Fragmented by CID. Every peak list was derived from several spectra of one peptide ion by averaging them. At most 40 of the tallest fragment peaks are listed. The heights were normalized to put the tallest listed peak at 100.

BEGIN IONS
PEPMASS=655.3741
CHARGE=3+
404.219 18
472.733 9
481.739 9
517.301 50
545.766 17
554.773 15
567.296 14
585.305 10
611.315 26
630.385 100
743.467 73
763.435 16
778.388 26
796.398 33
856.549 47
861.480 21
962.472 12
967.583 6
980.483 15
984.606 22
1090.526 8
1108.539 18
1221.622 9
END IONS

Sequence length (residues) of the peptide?
16 residues in total.

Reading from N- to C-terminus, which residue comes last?
R, arginine.

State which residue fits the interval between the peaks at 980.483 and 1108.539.
The gap amounts to 128.056; the matching residue is glutamine (Q) at residue mass 128.059.

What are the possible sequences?
ELWRPNPSQLILLQTR (confidence 99%)

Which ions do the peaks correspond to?
404.219 y3, 481.739 b8-H2O++, 517.301 y4, 545.766 b9-H2O++, 554.773 b9++, 567.296 b4-H2O, 585.305 b4, 611.315 b10++, 630.385 y5, 743.467 y6, 778.388 b6-H2O, 796.398 b6, 856.549 y7, 861.480 y14++, 962.472 b8-H2O, 967.583 y8-NH3, 980.483 b8, 984.606 y8, 1090.526 b9-H2O, 1108.539 b9, 1221.622 b10

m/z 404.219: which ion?
You are looking at y3 at m/z 404.219, which corresponds to the last 3 residues (QTR), charge 1+.